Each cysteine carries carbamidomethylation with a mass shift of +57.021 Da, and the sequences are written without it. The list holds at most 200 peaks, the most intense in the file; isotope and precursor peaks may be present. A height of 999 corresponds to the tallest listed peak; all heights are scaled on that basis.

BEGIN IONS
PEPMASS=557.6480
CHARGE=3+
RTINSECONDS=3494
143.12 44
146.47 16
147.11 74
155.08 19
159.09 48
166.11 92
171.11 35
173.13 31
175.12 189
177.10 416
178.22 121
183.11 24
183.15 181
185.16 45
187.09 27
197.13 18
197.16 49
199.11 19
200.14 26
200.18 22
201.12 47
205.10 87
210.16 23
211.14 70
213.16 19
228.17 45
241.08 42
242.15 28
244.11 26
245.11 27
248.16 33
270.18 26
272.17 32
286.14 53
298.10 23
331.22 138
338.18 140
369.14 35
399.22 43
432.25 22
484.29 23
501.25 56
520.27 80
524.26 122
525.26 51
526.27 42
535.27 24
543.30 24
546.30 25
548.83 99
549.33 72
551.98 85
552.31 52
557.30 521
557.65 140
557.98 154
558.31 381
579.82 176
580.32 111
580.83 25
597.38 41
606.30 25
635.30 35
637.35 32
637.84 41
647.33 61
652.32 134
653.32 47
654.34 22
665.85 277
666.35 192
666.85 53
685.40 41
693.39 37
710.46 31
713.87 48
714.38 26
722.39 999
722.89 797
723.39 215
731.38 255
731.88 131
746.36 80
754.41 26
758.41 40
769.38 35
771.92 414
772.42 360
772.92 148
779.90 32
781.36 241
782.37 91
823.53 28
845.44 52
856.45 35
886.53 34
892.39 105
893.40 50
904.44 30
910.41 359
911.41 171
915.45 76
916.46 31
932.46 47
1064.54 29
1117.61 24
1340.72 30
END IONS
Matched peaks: 143.12 int. LG-CO, 166.11 y2++, 171.11 int. LG, 175.12 y1, 185.16 int. VL-CO, 200.18 a2, 210.16 b2-H2O, 211.14 b2-NH3, 213.16 int. VL, 228.17 b2, 270.18 int. VLG, 286.14 int. LGD, 331.22 y2, 399.22 int. LGDL, 543.30 y4, 551.98 precursor-NH3+++, 552.31 precursor-NH3+++ M+1, 557.65 precursor+++, 557.98 precursor+++ M+1, 579.82 y9++, 580.32 y9++ M+1, 654.34 y5-NH3, 665.85 y11++, 666.35 y11++ M+1, 666.85 y11++ M+2, 713.87 y12-NH3++, 722.39 y12++, 722.89 y12++ M+1, 723.39 y12++ M+2, 771.92 y13++, 772.42 y13++ M+1, 772.92 y13++ M+2, 886.53 b8, 915.45 y7-NH3, 932.46 y7, 1340.72 b12
Best candidate: KVLGDLIFNQPDRR
Chance of being right: 99%
Not ruled out: none in contention
Modified residues: none; Elemental formula: C74H123N23O21; Theoretical neutral mass: 1669.9264 Da; Precursor mass error: -2.5 ppm; Explained intensity: 49%; Backbone bonds with an ion: 9 of 13; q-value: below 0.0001; Protein's organism: Homo sapiens; Stretches of unproven order: G4-D5, N9-Q10, P11-D12

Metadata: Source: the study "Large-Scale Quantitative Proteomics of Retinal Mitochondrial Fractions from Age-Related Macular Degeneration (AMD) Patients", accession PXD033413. The sample analysed here came from Homo sapiens. Conditions of this sample: material: retinal pigment epithelium, organelle-enriched fraction; clinical group: early AMD (Minnesota Grading System stage 2). Digest: trypsin. The spectra were recorded on Orbitrap Fusion Lumos.